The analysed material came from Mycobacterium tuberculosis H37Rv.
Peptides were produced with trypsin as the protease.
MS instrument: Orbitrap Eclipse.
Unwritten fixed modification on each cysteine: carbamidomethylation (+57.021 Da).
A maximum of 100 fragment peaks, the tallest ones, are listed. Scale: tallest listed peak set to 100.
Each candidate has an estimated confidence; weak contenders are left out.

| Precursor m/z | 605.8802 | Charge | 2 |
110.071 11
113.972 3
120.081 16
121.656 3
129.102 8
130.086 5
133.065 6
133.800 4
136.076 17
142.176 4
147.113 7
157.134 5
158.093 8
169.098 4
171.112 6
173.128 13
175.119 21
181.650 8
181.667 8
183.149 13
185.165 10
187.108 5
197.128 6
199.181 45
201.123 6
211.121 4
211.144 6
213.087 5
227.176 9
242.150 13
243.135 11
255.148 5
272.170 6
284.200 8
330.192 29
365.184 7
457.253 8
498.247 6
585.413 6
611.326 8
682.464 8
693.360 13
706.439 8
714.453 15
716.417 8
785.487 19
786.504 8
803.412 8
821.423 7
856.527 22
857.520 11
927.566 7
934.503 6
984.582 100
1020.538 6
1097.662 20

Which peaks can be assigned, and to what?
y1 +R	175.119
y5	585.413
y6 +E	714.453
y7 +A	785.487
y8 +A	856.527
y9 +A	927.566
y10 +G	984.582
y11 +L	1097.662
b2 +IL	227.176
b3 +G	284.200
y1-NH3	158.093
a2	199.181
int LG	171.112
int LGA	242.150
int EL	243.135

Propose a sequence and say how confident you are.
ILGAAAELIALR
Chance of being right: 99%

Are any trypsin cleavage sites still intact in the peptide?
Missed cleavages: none.

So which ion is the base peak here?
Assignment for m/z 984.582: y10, i.e. the last 10 residues (GAAAELIALR), charge 1+.